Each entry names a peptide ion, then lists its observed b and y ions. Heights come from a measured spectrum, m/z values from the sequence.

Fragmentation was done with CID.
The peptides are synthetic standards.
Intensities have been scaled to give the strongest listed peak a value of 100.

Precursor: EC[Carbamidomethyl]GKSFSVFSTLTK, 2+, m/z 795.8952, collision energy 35
248.1605(8) = y2;
290.0805(4) = b2;
347.1020(2) = b3;
361.2445(6) = y3;
398.2342(1) = y7²⁺;
448.2025(1) = b8²⁺;
462.2922(7) = y4;
475.1969(4) = b4;
515.2844(2) = y9²⁺;
521.7368(1) = b9²⁺;
549.3243(23) = y5;
562.2290(5) = b5;
565.2527(1) = b10²⁺;
615.7766(1) = b11²⁺;
651.3586(24) = y12²⁺;
672.3187(1) = b12²⁺;
696.3926(45) = y6;
709.2974(9) = b6;
722.8425(11) = b13²⁺;
731.3740(54) = y13²⁺;
796.3294(1) = b7;
882.4931(42) = y8;
895.3978(7) = b8;
1029.5615(40) = y9;
1042.4662(6) = b9;
1116.5935(100) = y10;
1129.4983(3) = b10;
1230.5459(3) = b11;
1244.6885(4) = y11;
1301.7100(14) = y12;
1343.6300(6) = b12;
1444.6777(5) = b13

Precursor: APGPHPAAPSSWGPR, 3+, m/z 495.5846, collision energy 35
169.0972(5) = b2;
175.1190(2) = y1;
226.1186(1) = b3;
258.1399(6) = y4²⁺;
272.1717(7) = y2;
279.1452(4) = b6²⁺;
301.6559(9) = y5²⁺;
314.6637(20) = b7²⁺;
323.1714(3) = b4;
329.1932(51) = y3;
345.1719(1) = y6²⁺;
350.1823(32) = b8²⁺;
393.6983(94) = y7²⁺;
398.7086(13) = b9²⁺;
429.2169(18) = y8²⁺;
442.2247(20) = b10²⁺;
460.2303(30) = b5;
485.7407(16) = b11²⁺;
513.2618(23) = y10²⁺;
515.2725(57) = y4;
557.2831(3) = b6;
578.7803(33) = b12²⁺;
581.7913(5) = y11²⁺;
602.3045(25) = y5;
607.2911(6) = b13²⁺;
628.3202(20) = b7;
630.3176(5) = y12²⁺;
655.8174(2) = b14²⁺;
658.8284(36) = y13²⁺;
689.3365(20) = y6;
699.3573(100) = b8;
707.3547(13) = y14²⁺;
786.3893(20) = y7;
796.4100(1) = b9;
857.4265(4) = y8;
883.4421(5) = b10;
928.4636(1) = y9;
970.4741(6) = b11;
1025.5164(1) = y10;
1213.5748(1) = b13

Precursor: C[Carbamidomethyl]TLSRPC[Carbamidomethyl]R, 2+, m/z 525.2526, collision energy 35
175.1190(19) = y1;
262.0856(12) = b2;
294.6554(6) = y4²⁺;
309.6550(1) = b5²⁺;
335.1496(8) = y2;
338.1714(11) = y5²⁺;
358.1814(12) = b6²⁺;
375.1697(9) = b3;
394.7134(17) = y6²⁺;
432.2024(100) = y3;
438.1967(2) = b7²⁺;
445.2373(23) = y7²⁺;
462.2017(25) = b4;
588.3035(4) = y4;
618.3028(24) = b5;
675.3355(9) = y5;
715.3556(4) = b6;
788.4196(11) = y6;
875.3862(18) = b7

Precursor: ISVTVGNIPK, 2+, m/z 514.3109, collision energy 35
147.1128(1) = y1;
201.1234(42) = b2;
244.1656(12) = y2;
264.6606(1) = y5²⁺;
300.1918(1) = b3;
357.2496(4) = y3;
364.7187(2) = y7²⁺;
401.2395(7) = b4;
414.2529(51) = y8²⁺;
457.7689(4) = y9²⁺;
471.2926(5) = y4;
500.3079(12) = b5;
528.3140(24) = y5;
557.3293(2) = b6;
627.3824(12) = y6;
671.3723(2) = b7;
728.4301(24) = y7;
784.4564(10) = b8;
827.4985(100) = y8;
881.5091(11) = b9;
914.5306(5) = y9

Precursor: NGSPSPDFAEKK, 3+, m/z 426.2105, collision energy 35
138.1075(2) = y2²⁺;
147.1128(3) = y1;
172.0717(34) = b2;
238.1474(3) = y4²⁺;
259.1037(36) = b3;
275.2078(17) = y2;
311.6816(47) = y5²⁺;
356.1565(2) = b4;
369.1951(5) = y6²⁺;
404.2504(15) = y3;
417.7214(21) = y7²⁺;
443.1885(2) = b5;
461.2375(13) = y8²⁺;
475.2875(11) = y4;
540.2413(2) = b6;
553.2798(54) = y10²⁺;
565.7593(14) = b11²⁺;
581.7906(100) = y11²⁺;
622.3559(11) = y5;
655.2682(2) = b7;
737.3828(1) = y6;
802.3366(1) = b8;
834.4356(3) = y7;
873.3737(1) = b9;
921.4677(1) = y8;
1002.4163(1) = b10

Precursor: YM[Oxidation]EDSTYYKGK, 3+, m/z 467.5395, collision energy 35
147.1128(1) = y1;
204.1343(4) = y2;
248.1499(3) = y4²⁺;
311.1060(13) = b2;
329.6816(18) = y5²⁺;
332.2292(7) = y3;
380.2054(7) = y6²⁺;
423.7214(34) = y7²⁺;
440.1486(16) = b3;
481.2349(9) = y8²⁺;
495.2926(39) = y4;
545.7562(100) = y9²⁺;
555.1755(13) = b4;
599.2421(1) = b9²⁺;
619.2739(65) = y10²⁺;
627.7528(1) = b10²⁺;
642.2076(6) = b5;
658.3559(30) = y5;
743.2552(8) = b6;
759.4036(3) = y6;
846.4356(2) = y7;
906.3186(2) = b7;
961.4625(1) = y8;
1069.3820(1) = b8;
1090.5051(1) = y9

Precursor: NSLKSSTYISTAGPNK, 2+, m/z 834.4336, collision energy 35
261.1557(1) = y2;
315.1663(11) = b3;
358.2085(4) = y3;
394.2191(1) = y8²⁺;
415.2299(9) = y4;
441.2218(1) = b8²⁺;
443.2613(3) = b4;
486.2671(5) = y5;
526.2745(1) = y10²⁺;
530.2933(7) = b5;
541.2798(1) = b10²⁺;
569.7906(1) = y11²⁺;
587.3148(11) = y6;
613.3066(1) = y12²⁺;
617.3253(3) = b6;
674.3468(30) = y7;
677.3541(26) = y13²⁺;
704.3594(1) = b14²⁺;
718.3730(4) = b7;
733.8961(23) = y14²⁺;
777.4121(9) = y15²⁺;
787.4308(24) = y8;
881.4363(6) = b8;
950.4942(15) = y9;
994.5204(13) = b9;
1051.5419(15) = y10;
1081.5524(6) = b10;
1138.5739(35) = y11;
1182.6001(3) = b11;
1225.6060(100) = y12;
1253.6372(8) = b12;
1310.6587(5) = b13;
1353.7009(22) = y13;
1407.7114(1) = b14;
1466.7849(2) = y14;
1521.7544(1) = b15

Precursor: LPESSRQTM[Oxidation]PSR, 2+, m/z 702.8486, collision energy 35
211.1441(4) = b2;
340.1867(5) = b3;
359.2037(30) = y3;
368.1763(2) = y6²⁺;
446.2269(14) = y7²⁺;
450.2327(4) = b8²⁺;
489.7429(3) = y8²⁺;
506.2391(5) = y4;
533.2589(100) = y9²⁺;
597.7802(41) = y10²⁺;
615.7928(11) = b11²⁺;
646.3066(12) = y11²⁺;
670.3519(73) = b6;
735.3454(11) = y6;
798.4105(12) = b7;
899.4581(15) = b8;
978.4785(1) = y8;
1046.4935(37) = b9;
1065.5106(3) = y9;
1143.5463(1) = b10;
1194.5531(2) = y10;
1230.5784(12) = b11

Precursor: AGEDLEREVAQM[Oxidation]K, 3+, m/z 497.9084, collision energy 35
147.1128(1) = y1;
247.1256(1) = y4²⁺;
258.1085(6) = b3;
294.1482(6) = y2;
296.6598(4) = y5²⁺;
361.1811(1) = y6²⁺;
373.1354(6) = b4;
386.1852(5) = b7²⁺;
422.2068(7) = y3;
439.2317(17) = y7²⁺;
450.7065(20) = b8²⁺;
486.2195(59) = b5;
493.2439(11) = y4;
500.2407(1) = b9²⁺;
503.7529(9) = y8²⁺;
535.7593(4) = b10²⁺;
560.2950(20) = y9²⁺;
592.3123(9) = y5;
599.7886(1) = b11²⁺;
615.2620(5) = b6;
617.8085(49) = y10²⁺;
673.3063(19) = b12²⁺;
682.3297(100) = y11²⁺;
710.8405(83) = y12²⁺;
721.3549(4) = y6;
771.3632(2) = b7;
877.4560(1) = y7;
900.4058(7) = b8;
999.4742(1) = b9;
1070.5112(1) = b10;
1234.6096(1) = y10

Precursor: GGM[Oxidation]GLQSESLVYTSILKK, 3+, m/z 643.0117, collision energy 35
251.1916(1) = y4²⁺;
262.0856(3) = b3;
275.2078(1) = y2;
319.1071(2) = b4;
345.2314(1) = y6²⁺;
388.2918(1) = y3;
426.7631(2) = y7²⁺;
432.1911(8) = b5;
476.2973(1) = y8²⁺;
501.3759(1) = y4;
560.2497(3) = b6;
576.3553(2) = y10²⁺;
588.4079(1) = y5;
647.2817(1) = b7;
684.3926(12) = y12²⁺;
689.4556(1) = y6;
748.4219(49) = y13²⁺;
776.3243(1) = b8;
804.9640(18) = y14²⁺;
833.4747(100) = y15²⁺;
852.5189(4) = y7;
863.3564(1) = b9;
906.9924(4) = y16²⁺;
935.5032(1) = y17²⁺;
951.5873(1) = y8;
976.4404(1) = b10;
1064.6714(1) = y9;
1075.5088(1) = b11;
1151.7035(1) = y10;
1238.5721(1) = b12;
1280.7460(1) = y11;
1367.7781(1) = y12;
1426.6519(1) = b14;
1652.8199(1) = b16

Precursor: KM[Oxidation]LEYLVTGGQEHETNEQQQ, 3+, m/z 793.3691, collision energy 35
275.1350(4) = y2;
341.1674(1) = b5²⁺;
389.2217(1) = b3;
403.1936(2) = y3;
447.2437(1) = b7²⁺;
497.7675(2) = b8²⁺;
518.2643(1) = b4;
526.2783(1) = b9²⁺;
532.2361(2) = y4;
554.7890(1) = b10²⁺;
618.8183(7) = b11²⁺;
646.2791(5) = y5;
664.2791(3) = y11²⁺;
681.3276(1) = b5;
683.3396(4) = b12²⁺;
743.3137(5) = y13²⁺;
747.3268(3) = y6;
751.8690(3) = b13²⁺;
816.3903(3) = b14²⁺;
849.3899(1) = y15²⁺;
866.9142(22) = b15²⁺;
876.3694(2) = y7;
893.4801(5) = b7;
923.9356(27) = b16²⁺;
930.9216(1) = y16²⁺;
988.4569(58) = b17²⁺;
994.5278(1) = b8;
995.4429(2) = y17²⁺;
1013.4283(1) = y8;
1051.5492(2) = b9;
1052.4862(86) = b18²⁺;
1108.5707(8) = b10;
1116.5155(100) = b19²⁺;
1125.5026(1) = y19²⁺;
1142.4708(1) = y9;
1236.6293(1) = b11;
1327.5509(1) = y11;
1365.6719(1) = b12;
1384.5724(1) = y12

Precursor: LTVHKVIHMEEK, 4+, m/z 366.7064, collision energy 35
147.1128(1) = y1;
193.7919(1) = b5³⁺;
203.1026(1) = y3²⁺;
215.1390(4) = b2;
225.1040(1) = y5³⁺;
226.1368(1) = b4²⁺;
226.8148(1) = b6³⁺;
262.7987(1) = y6³⁺;
268.6229(3) = y4²⁺;
276.1554(3) = y2;
290.1843(1) = b5²⁺;
295.8215(1) = y7³⁺;
310.1957(2) = b8³⁺;
314.2074(1) = b3;
337.1523(1) = y5²⁺;
338.5198(6) = y8³⁺;
339.7185(1) = b6²⁺;
384.2061(8) = y9³⁺;
393.6944(1) = y6²⁺;
396.2605(1) = b7²⁺;
396.8901(2) = b10³⁺;
405.1980(1) = y3;
417.2289(55) = y10³⁺;
439.9043(5) = b11³⁺;
443.2286(2) = y7²⁺;
450.9115(100) = y11³⁺;
451.2664(100) = b4;
464.7900(6) = b8²⁺;
507.2761(5) = y8²⁺;
530.3102(1) = b9²⁺;
536.2385(2) = y4;
575.8055(13) = y9²⁺;
579.3613(1) = b5;
594.8315(1) = b10²⁺;
625.3397(1) = y10²⁺;
659.3528(1) = b11²⁺;
673.2974(1) = y5;
675.8635(1) = y11²⁺;
678.4297(1) = b6;
786.3815(1) = y6;
791.5138(1) = b7;
885.4499(1) = y7

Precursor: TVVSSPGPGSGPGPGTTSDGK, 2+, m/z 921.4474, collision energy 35
300.1918(2) = b3;
319.1612(1) = y3;
387.2238(1) = b4;
406.1932(3) = y4;
458.7222(1) = y10²⁺;
474.2558(4) = b5;
487.2329(1) = y11²⁺;
507.2409(4) = y5;
559.2596(1) = y13²⁺;
571.3086(1) = b6;
607.7860(6) = y14²⁺;
608.2886(6) = y6;
628.3301(3) = b7;
636.2968(1) = y15²⁺;
665.3101(1) = y7;
684.8231(100) = y16²⁺;
725.3828(1) = b8;
728.3392(32) = y17²⁺;
762.3629(14) = y8;
771.8552(31) = y18²⁺;
782.4043(2) = b9;
819.3843(2) = y9;
821.3893(38) = y19²⁺;
869.4363(9) = b10;
870.9236(2) = y20²⁺;
916.4371(1) = y10;
926.4578(1) = b11;
973.4585(25) = y11;
1023.5106(1) = b12;
1060.4906(5) = y12;
1080.5320(6) = b13;
1117.5120(1) = y13;
1177.5848(1) = b14;
1214.5648(19) = y14;
1234.6062(2) = b15;
1271.5862(8) = y15;
1335.6539(5) = b16;
1368.6390(87) = y16;
1436.7015(4) = b17;
1455.6710(9) = y17;
1523.7336(2) = b18;
1542.7030(6) = y18;
1638.7606(7) = b19;
1641.7715(1) = y19;
1695.7820(1) = b20

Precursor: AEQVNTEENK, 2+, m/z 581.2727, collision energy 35
201.0870(6) = b2;
261.1557(9) = y2;
310.6479(3) = y5²⁺;
329.1456(37) = b3;
367.6694(3) = y6²⁺;
390.1983(24) = y3;
417.2036(6) = y7²⁺;
428.2140(28) = b4;
481.2329(66) = y8²⁺;
519.2409(28) = y4;
542.2569(100) = b5;
545.7542(48) = y9²⁺;
620.2886(21) = y5;
643.3046(11) = b6;
734.3315(81) = y6;
772.3472(35) = b7;
833.4000(29) = y7;
901.3898(7) = b8;
961.4585(31) = y8;
1015.4327(22) = b9